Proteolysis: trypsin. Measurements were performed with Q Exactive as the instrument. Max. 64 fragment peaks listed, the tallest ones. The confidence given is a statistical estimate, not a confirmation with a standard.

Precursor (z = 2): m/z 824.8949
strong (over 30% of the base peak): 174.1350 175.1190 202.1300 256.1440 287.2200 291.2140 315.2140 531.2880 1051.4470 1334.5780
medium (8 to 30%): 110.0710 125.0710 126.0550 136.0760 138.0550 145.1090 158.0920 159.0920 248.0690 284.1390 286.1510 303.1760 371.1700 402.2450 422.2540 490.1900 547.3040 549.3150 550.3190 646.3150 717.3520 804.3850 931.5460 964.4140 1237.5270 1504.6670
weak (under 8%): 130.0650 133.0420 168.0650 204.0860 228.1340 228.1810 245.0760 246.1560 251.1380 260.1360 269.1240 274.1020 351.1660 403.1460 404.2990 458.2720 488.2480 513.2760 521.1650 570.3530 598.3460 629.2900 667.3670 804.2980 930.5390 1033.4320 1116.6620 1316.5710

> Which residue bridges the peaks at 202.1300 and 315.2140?
Subtraction gives 113.0840, which matches the residue mass of leucine or isoleucine (L/I) (113.0841).

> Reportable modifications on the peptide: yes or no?
Yes, this peptide carries an iTRAQ 4-plex tag on the N-terminus and carbamidomethylation on C6.

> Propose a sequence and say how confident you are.
(+144.10)-GLPWSC(+57.02)SADEVQR
ID confidence: very high

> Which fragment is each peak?
133.0420 = imm. C(cam); 145.1090 = whole tag; 158.0920 = y1-NH3; 159.0920 = imm. W; 174.1350 = a1; 175.1190 = y1; 202.1300 = b1; 228.1340 = internal VQ; 245.0760 = internal DE; 248.0690 = internal SC(+57.02); 256.1440 = internal PW-CO; 274.1020 = internal SAD; 284.1390 = internal PW; 286.1510 = y2-NH3; 287.2200 = a2; 303.1760 = y2; 315.2140 = b2; 371.1700 = internal PWS; 402.2450 = y3; 403.1460 = internal SADE; 513.2760 = y4-H2O; 531.2880 = y4; 570.3530 = a4; 598.3460 = b4; 629.2900 = y5-NH3; 646.3150 = y5; 667.3670 = b5-H2O; 717.3520 = y6; 804.3850 = y7; 964.4140 = y8; 1033.4320 = y9-H2O; 1051.4470 = y9; 1237.5270 = y10; 1316.5710 = y11-H2O; 1334.5780 = y11

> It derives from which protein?
Heterogeneous nuclear ribonucleoprotein H (Hnrnph1, O35737), residues 17 to 29.

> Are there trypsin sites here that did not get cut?
Zero.